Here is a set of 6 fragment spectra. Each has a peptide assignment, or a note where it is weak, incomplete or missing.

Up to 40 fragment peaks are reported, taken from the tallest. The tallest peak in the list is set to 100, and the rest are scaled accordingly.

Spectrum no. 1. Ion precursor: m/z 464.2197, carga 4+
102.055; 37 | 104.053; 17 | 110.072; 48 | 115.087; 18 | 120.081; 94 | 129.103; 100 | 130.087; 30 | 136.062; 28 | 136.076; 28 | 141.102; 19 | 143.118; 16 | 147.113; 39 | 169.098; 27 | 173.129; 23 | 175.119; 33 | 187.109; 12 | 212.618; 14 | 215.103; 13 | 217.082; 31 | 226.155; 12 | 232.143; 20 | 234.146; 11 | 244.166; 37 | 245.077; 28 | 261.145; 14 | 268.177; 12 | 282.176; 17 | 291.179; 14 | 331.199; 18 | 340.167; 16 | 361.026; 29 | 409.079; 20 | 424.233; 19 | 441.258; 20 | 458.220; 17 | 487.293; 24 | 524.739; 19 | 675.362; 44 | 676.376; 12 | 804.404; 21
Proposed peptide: KRSS(+79.97)PAVDEEGMRPSK (75%); KRS(+79.97)SPAVDEEGMRPSK (20%)
Too few site-determining ions to place the modification firmly.
Fragment matches for the leading candidate: 147.113 [y1], 234.146 [y2], 331.199 [y3], 487.293 [y4], 675.362 [y6], 804.404 [y7], 524.739 [y9++], 129.103 [y1-H2O], 130.087 [y1-NH3], 458.220 [y8-H2O++], 268.177 [b2-NH3], 441.258 [b4-H3PO4], 102.055 [Imm-E], 104.053 [Imm-M]

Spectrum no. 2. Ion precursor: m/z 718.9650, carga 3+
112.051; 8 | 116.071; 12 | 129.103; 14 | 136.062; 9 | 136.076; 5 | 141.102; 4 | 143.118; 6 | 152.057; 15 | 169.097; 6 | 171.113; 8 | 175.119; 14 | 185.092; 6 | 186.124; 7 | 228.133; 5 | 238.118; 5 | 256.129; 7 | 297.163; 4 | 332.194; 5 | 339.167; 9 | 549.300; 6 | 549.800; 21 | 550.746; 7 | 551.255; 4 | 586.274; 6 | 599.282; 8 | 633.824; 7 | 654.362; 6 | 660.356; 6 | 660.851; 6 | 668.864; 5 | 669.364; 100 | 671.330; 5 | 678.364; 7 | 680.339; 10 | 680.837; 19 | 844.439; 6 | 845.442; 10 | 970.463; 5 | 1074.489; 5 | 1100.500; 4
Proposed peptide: VANGDGPC(+57.02)APPEYGRETTS(+79.97)P (35%); VANGDGPC(+57.02)APPEY(+79.97)GRETTSP (15%); VANGDGPC(+57.02)APPEYGRET(+79.97)TSP (5%); VANGDGPC(+57.02)APPEYGRETT(+79.97)SP (5%)
Too few site-determining ions to place the modification firmly.
Fragment matches for the leading candidate: 116.071 [y1], 171.113 [b2], 185.092 [y2-H3PO4], 143.118 [a2], 136.076 [Imm-Y]

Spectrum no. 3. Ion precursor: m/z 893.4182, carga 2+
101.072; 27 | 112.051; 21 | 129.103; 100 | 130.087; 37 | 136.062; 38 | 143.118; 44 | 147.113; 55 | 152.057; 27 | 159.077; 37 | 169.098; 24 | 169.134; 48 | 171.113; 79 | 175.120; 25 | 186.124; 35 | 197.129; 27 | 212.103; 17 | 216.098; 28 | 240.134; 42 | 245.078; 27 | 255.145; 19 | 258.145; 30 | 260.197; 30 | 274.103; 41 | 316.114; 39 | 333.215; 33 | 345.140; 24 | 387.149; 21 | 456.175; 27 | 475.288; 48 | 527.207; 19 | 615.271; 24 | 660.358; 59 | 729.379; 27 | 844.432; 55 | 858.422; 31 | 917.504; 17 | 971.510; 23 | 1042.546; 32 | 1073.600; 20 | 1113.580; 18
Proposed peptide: KGS(+79.97)SSADGVTNQVSQLK (35%); KGSSS(+79.97)ADGVTNQVSQLK (35%); KGSS(+79.97)SADGVTNQVSQLK (20%)
Too few site-determining ions to place the modification firmly.
Fragment matches for the leading candidate: 147.113 [y1], 260.197 [y2], 475.288 [y4], 917.504 [y8], 1073.600 [y10], 186.124 [b2], 129.103 [y1-H2O], 130.087 [y1-NH3], 169.098 [b2-NH3], 255.145 [b3-H3PO4], 615.271 [b7-H3PO4], 844.432 [precursor-H3PO4++], 240.134 [int GVT-H2O], 258.145 [int GVT], 274.103 [int SAD], 101.072 [Imm-Q]

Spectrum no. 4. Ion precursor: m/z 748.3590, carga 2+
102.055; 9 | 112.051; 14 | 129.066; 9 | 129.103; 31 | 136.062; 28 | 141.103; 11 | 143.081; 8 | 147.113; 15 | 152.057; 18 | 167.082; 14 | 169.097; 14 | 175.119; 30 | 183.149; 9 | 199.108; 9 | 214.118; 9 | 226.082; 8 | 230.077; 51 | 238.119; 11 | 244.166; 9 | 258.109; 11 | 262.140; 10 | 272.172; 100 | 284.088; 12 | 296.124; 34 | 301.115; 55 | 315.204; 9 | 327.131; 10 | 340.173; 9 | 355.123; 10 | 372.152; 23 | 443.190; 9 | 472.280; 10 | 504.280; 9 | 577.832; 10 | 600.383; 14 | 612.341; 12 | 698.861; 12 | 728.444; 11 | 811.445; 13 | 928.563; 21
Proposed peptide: SSS(+79.97)PESLQSIRPK (75%); S(+79.97)SSPESLQSIRPK (10%)
Too few site-determining ions to place the modification firmly.
Fragment matches for the leading candidate: 147.113 [y1], 244.166 [y2], 600.383 [y5], 728.444 [y6], 928.563 [y8], 577.832 [y10++], 129.103 [y1-H2O], 612.341 [y11-H3PO4++], 102.055 [Imm-E]

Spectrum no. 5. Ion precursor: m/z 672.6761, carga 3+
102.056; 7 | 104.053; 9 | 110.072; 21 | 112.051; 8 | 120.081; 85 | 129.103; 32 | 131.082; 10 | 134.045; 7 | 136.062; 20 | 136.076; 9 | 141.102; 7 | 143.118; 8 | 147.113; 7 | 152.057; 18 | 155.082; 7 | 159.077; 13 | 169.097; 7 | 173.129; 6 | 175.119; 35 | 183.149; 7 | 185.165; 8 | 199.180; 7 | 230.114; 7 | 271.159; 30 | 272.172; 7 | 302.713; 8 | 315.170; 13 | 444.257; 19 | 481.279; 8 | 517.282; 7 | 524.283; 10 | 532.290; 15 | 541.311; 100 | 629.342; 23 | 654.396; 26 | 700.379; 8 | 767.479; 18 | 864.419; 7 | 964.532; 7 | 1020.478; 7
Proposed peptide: SAAIS(+79.97)SHDLSSIIIPPTAR (40%); SAAISS(+79.97)HDLSSIIIPPTAR (25%); SAAISSHDLS(+79.97)SIIIPPTAR (15%)
Too few site-determining ions to place the modification firmly.
Fragment matches for the leading candidate: 175.119 [y1], 444.257 [y4], 541.311 [y5], 271.159 [y5++], 654.396 [y6], 767.479 [y7], 159.077 [b2], 230.114 [b3], 524.283 [y5-NH3], 864.419 [b9-H3PO4], 131.082 [a2], 110.072 [Imm-H]

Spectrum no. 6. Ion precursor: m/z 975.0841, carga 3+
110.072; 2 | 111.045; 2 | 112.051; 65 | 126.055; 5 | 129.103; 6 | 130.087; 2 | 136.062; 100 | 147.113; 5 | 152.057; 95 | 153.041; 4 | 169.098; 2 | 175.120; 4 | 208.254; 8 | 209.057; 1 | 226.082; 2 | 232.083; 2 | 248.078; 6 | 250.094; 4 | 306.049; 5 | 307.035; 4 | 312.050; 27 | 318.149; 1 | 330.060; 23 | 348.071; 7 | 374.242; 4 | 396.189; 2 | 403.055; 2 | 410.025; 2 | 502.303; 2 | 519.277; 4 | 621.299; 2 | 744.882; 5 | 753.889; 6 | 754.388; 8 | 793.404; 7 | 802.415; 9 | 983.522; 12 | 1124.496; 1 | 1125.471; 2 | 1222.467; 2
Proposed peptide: no peptide assigned

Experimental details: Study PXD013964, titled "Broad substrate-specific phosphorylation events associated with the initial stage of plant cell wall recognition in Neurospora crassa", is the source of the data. Sample origin: Neurospora crassa. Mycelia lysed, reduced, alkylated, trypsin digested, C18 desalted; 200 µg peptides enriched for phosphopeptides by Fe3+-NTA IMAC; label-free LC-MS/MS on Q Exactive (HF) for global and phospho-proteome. The peptides result from digestion with trypsin.